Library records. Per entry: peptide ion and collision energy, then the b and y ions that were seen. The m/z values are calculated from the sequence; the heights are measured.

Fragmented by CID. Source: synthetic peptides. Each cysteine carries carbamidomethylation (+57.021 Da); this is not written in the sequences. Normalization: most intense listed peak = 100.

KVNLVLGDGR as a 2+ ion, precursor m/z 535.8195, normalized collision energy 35
1. 843.468 <100%> (y8)
2. 517.273 <80%> (y5)
3. 839.499 <69%> (b8)
4. 232.140 <64%> (y2)
5. 942.537 <60%> (y9)
6. 616.341 <59%> (y6)
7. 404.189 <40%> (y4)
8. 554.366 <24%> (b5)
9. 667.450 <23%> (b6)
10. 729.425 <23%> (y7)
11. 455.298 <11%> (b4)
12. 228.171 <8%> (b2)
13. 422.238 <8%> (y8²⁺)
14. 448.764 <5%> (b9²⁺)
15. 896.520 <4%> (b9)
16. 342.214 <3%> (b3)
17. 347.167 <3%> (y3)
18. 471.772 <3%> (y9²⁺)
19. 724.472 <3%> (b7)
20. 175.119 <2%> (y1)
21. 420.253 <1%> (b8²⁺)

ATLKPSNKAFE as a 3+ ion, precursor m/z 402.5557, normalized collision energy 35
1. 517.287 <100%> (y9²⁺)
2. 396.698 <30%> (y7²⁺)
3. 567.811 <16%> (y10²⁺)
4. 173.092 <9%> (b2)
5. 460.745 <7%> (y8²⁺)
6. 529.803 <6%> (b10²⁺)
7. 792.389 <4%> (y7)
8. 148.060 <2%> (y1)
9. 494.261 <2%> (y4)

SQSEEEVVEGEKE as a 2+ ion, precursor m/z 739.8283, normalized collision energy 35
1. 1263.559 <100%> (y11)
2. 690.330 <96%> (y6)
3. 591.262 <93%> (y5)
4. 789.399 <68%> (y7)
5. 1203.501 <63%> (b11)
6. 462.219 <58%> (y4)
7. 888.395 <54%> (b8)
8. 1017.437 <43%> (b9)
9. 1047.484 <39%> (y9)
10. 918.441 <34%> (y8)
11. 666.302 <32%> (b12²⁺)
12. 276.155 <27%> (y2)
13. 1176.527 <23%> (y10)
14. 561.215 <17%> (b5)
15. 696.312 <13%> (y12²⁺)
16. 216.098 <10%> (b2)
17. 1074.459 <10%> (b10)
18. 632.283 <7%> (y11²⁺)
19. 1331.596 <6%> (b12)
20. 303.130 <5%> (b3)
21. 405.198 <5%> (y3)
22. 432.173 <5%> (b4)
23. 345.669 <3%> (y6²⁺)
24. 524.246 <1%> (y9²⁺)

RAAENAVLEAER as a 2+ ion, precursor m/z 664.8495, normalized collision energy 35
1. 954.500 <100%> (b9)
2. 1154.580 <66%> (b11)
3. 375.199 <60%> (y3)
4. 617.325 <50%> (y5)
5. 901.474 <48%> (y8)
6. 428.225 <30%> (b4)
7. 551.280 <30%> (y10²⁺)
8. 825.458 <28%> (b8)
9. 1172.591 <26%> (y11)
10. 712.374 <22%> (b7)
11. 542.268 <20%> (b5)
12. 1101.553 <16%> (y10)
13. 504.241 <14%> (y4)
14. 586.799 <14%> (y11²⁺)
15. 613.305 <14%> (b6)
16. 1025.537 <14%> (b10)
17. 413.233 <12%> (b8²⁺)
18. 787.431 <12%> (y7)
19. 716.394 <10%> (y6)
20. 477.754 <8%> (b9²⁺)
21. 299.183 <6%> (b3)
22. 1030.516 <6%> (y9)
23. 304.162 <4%> (y2)
24. 356.690 <4%> (b7²⁺)
25. 451.241 <4%> (y8²⁺)
26. 394.219 <2%> (y7²⁺)

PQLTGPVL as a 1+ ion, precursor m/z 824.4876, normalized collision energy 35
1. 693.393 <100%> (b7)
2. 599.376 <40%> (y6)
3. 486.292 <31%> (y5)
4. 440.250 <30%> (b4)
5. 497.272 <27%> (b5)
6. 339.203 <23%> (b3)
7. 328.223 <8%> (y3)
8. 385.245 <7%> (y4)
9. 594.325 <4%> (b6)
10. 727.435 <3%> (y7)

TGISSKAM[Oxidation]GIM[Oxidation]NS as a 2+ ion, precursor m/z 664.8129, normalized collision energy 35
1. 962.498 <100%> (b10)
2. 792.392 <68%> (b8)
3. 612.292 <54%> (b12²⁺)
4. 1057.465 <53%> (y10)
5. 367.128 <40%> (y3)
6. 1109.533 <38%> (b11)
7. 537.234 <30%> (y5)
8. 970.433 <27%> (y9)
9. 585.778 <23%> (y11²⁺)
10. 755.306 <20%> (y7)
11. 645.357 <19%> (b7)
12. 555.270 <18%> (b11²⁺)
13. 574.320 <18%> (b6)
14. 684.269 <16%> (y6)
15. 883.401 <16%> (y8)
16. 529.236 <15%> (y10²⁺)
17. 849.413 <9%> (b9)
18. 359.193 <8%> (b4)
19. 272.160 <7%> (b3)
20. 446.225 <6%> (b5)
21. 480.212 <5%> (y4)
22. 220.093 <4%> (y2)
23. 481.752 <4%> (b10²⁺)
24. 614.289 <4%> (y12²⁺)
25. 396.700 <2%> (b8²⁺)

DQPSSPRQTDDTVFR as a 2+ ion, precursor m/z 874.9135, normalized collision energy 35
1. 817.400 <100%> (y14²⁺)
2. 522.303 <17%> (y4)
3. 637.330 <16%> (y5)
4. 1112.497 <16%> (b10)
5. 1227.524 <12%> (b11)
6. 753.371 <5%> (y13²⁺)
7. 997.470 <5%> (b9)
8. 853.405 <3%> (y7)
9. 704.844 <2%> (y12²⁺)
10. 981.464 <2%> (y8)
11. 617.812 <1%> (y10²⁺)
12. 661.328 <1%> (y11²⁺)
13. 787.858 <1%> (b14²⁺)
14. 1574.708 <1%> (b14)

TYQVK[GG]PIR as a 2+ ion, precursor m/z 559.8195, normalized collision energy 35
1. 385.256 <100%> (y3)
2. 627.394 <62%> (y4)
3. 726.462 <59%> (y5)
4. 734.383 <46%> (b5)
5. 854.521 <44%> (y6)
6. 427.764 <35%> (y6²⁺)
7. 393.177 <23%> (b3)
8. 492.245 <23%> (b4)
9. 265.118 <13%> (b2)
10. 509.296 <12%> (y7²⁺)
11. 944.520 <9%> (b7)
12. 175.119 <6%> (y1)
13. 314.200 <2%> (y4²⁺)
14. 288.203 <1%> (y2)
15. 367.695 <1%> (b5²⁺)